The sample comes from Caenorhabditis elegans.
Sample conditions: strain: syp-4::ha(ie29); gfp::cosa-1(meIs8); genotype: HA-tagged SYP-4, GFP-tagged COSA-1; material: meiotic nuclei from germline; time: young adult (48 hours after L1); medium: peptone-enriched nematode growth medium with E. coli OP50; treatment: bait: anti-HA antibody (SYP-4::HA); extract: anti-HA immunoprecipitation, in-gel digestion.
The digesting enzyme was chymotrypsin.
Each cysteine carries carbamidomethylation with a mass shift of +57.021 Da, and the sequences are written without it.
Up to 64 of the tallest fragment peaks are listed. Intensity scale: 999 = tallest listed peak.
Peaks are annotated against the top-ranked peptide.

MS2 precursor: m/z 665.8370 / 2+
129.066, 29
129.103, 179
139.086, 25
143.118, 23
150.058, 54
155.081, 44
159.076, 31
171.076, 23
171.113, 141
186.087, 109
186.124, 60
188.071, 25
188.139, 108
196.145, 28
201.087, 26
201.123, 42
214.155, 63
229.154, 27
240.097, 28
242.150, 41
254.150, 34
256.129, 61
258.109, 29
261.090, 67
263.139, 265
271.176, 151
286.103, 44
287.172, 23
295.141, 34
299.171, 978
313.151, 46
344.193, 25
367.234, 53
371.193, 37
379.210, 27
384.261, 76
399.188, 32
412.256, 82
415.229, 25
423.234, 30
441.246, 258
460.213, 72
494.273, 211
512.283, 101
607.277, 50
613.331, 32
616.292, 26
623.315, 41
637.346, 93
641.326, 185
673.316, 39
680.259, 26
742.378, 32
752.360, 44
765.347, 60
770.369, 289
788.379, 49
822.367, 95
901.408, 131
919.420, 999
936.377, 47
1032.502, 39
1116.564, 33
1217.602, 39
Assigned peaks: y1 +M at 150.058 | y5 at 607.277 | y7 +TG at 765.347 | y8 +G at 822.367 | y9 +P at 919.420 | y9^2 at 460.213 | y10 +L at 1032.502 | b2 +LG at 171.113 | b3 +Q at 299.171 | b4 +L at 412.256 | y2-18 at 261.090 | y9-18 at 901.408 | a2 at 143.118 | a3 at 271.176 | a4 at 384.261 | internal PG at 155.081 | internal GT at 159.076 | internal GQ at 186.087 | internal GK at 186.124 | internal AE at 201.087 | internal QL-28 at 214.155 | internal QL at 242.150 | internal PGT at 256.129 | internal TGK at 287.172 | internal PGTG at 313.151 | internal GTGK at 344.193 | internal PGTGK at 441.246 | internal PGTGKA at 512.283
Best candidate: LGQLPGTGKAEEM
Reliability: high, 99%
Modifications: none | Monoisotopic mass: 1329.6599 Da | Error: -0.3 ppm | Matched intensity: 63% | Backbone bonds with an ion: 7 of 12 | Specificity: one end was not made by the enzyme